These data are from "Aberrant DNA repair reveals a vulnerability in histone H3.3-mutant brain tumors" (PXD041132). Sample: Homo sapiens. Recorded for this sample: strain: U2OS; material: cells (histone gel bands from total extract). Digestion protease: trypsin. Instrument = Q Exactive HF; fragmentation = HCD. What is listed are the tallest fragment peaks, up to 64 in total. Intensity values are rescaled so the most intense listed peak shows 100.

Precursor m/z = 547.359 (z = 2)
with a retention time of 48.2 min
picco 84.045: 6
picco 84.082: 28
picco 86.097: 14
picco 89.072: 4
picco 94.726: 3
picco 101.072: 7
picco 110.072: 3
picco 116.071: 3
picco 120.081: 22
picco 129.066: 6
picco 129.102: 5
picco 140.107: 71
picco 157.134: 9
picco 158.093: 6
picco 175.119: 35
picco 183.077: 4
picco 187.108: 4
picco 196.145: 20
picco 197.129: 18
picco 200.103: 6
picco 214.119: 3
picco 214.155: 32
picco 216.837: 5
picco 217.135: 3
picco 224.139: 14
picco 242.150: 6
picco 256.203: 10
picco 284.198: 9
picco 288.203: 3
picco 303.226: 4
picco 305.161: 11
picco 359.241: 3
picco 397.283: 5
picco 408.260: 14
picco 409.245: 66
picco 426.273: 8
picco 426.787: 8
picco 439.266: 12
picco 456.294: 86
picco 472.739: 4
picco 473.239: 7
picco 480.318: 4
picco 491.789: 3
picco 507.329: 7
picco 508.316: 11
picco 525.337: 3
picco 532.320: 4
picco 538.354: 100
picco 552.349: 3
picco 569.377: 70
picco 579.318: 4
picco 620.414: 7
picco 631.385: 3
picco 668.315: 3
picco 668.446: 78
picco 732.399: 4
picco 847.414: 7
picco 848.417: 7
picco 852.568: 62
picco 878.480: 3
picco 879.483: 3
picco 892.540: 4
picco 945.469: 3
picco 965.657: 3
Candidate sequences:
* QIK[Propionyl]VIPK[Propionyl]R	0.90
Formula: C51H92N14O12
Theoretical neutral mass: 1092.7019 Da
Matched intensity: 70%
Bonds covered: 7 of 7
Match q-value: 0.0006
Measured neutral mass: 1092.703 Da
Fragment matches: 84.045 (immonium Q-NH3); 86.097 (immonium L/I); 101.072 (a_1); 158.093 (y_1-NH3); 175.119 (y_1); 214.155 (a_2); 224.139 (b_2-H2O); 242.150 (b_2); 256.203 (int K[Propionyl]V-CO); 284.198 (int K[Propionyl]V); 359.241 (y_2); 397.283 (int IK[Propionyl]V); 408.260 (b_3-H2O); 409.245 (b_3-NH3); 426.273 (b_3); 426.787 (y_6++); 439.266 (y_3-NH3); 456.294 (y_3); 507.329 (b_4-H2O); 508.316 (b_4-NH3); 525.337 (b_4); 538.354 (precursor-H2O++); 552.349 (y_4-NH3); 569.377 (y_4); 620.414 (b_5-H2O); 668.446 (y_5); 852.568 (y_6); 965.657 (y_7)